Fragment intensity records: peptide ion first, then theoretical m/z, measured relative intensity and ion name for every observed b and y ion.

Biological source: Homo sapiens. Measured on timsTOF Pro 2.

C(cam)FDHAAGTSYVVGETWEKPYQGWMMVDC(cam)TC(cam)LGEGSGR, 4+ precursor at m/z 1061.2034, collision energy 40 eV
319.17 79 = y3
376.19 69 = y4
505.24 81 = y5
548.73 60 = y10(2+)
555.72 95 = b10(2+)
562.26 100 = y6
605.25 77 = b11(2+)
606.24 34 = y11(2+)
631.23 18 = b5
655.78 69 = y12(2+)
675.34 42 = y7
683.30 65 = b13(2+)
747.82 42 = b14(2+)
786.82 73 = y14(2+)
835.37 69 = y8
936.42 40 = y9
1019.95 48 = b18(2+)
1096.45 52 = y10
1102.46 81 = y19(2+)
1150.01 56 = b20(2+)
1209.50 32 = b11
1211.48 82 = y11
1214.04 52 = b21(2+)
1231.02 81 = y21(2+)
1242.55 61 = b22(2+)
1310.55 16 = y12
1324.06 16 = y22(2+)
1335.59 18 = b23(2+)
1365.59 39 = b13
1374.59 21 = y23(2+)
1401.11 16 = b24(2+)
1466.63 18 = b25(2+)
1467.62 92 = y25(2+)
1516.16 16 = b26(2+)
1517.15 39 = y26(2+)
1572.63 16 = y14
1573.68 18 = b27(2+)

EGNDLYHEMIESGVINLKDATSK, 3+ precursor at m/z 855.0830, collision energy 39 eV
234.14 12 = y2
301.11 36 = b3
406.23 67 = y4
416.14 44 = b4
438.74 54 = y8(2+)
495.28 51 = y9(2+)
521.26 95 = y5
529.23 64 = b5
544.82 29 = y10(2+)
573.33 78 = y11(2+)
616.85 44 = y12(2+)
649.35 54 = y6
666.28 27 = b11(2+)
681.37 53 = y13(2+)
692.29 12 = b6
709.80 49 = b12(2+)
738.31 39 = b13(2+)
762.44 25 = y7
803.43 35 = y15(2+)
829.35 13 = b7
867.95 59 = y16(2+)
876.48 45 = y8
936.48 58 = y17(2+)
957.95 96 = b17(2+)
958.39 35 = b8
989.56 100 = y9
1018.01 26 = y18(2+)
1074.55 61 = y19(2+)
1079.51 53 = b19(2+)
1089.43 14 = b9
1115.03 58 = b20(2+)
1202.51 12 = b10
1209.07 14 = b22(2+)
1217.60 26 = y22(2+)
1232.68 12 = y12
1331.56 56 = b11
1361.73 25 = y13
1475.61 53 = b13
1574.68 12 = b14

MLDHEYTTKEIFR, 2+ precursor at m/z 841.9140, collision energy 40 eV
497.22 30 = b4
564.31 33 = y4
626.26 76 = b5
789.32 30 = b6
793.46 97 = y6
894.50 100 = y7
991.42 33 = b8
1057.57 79 = y8
1186.61 33 = y9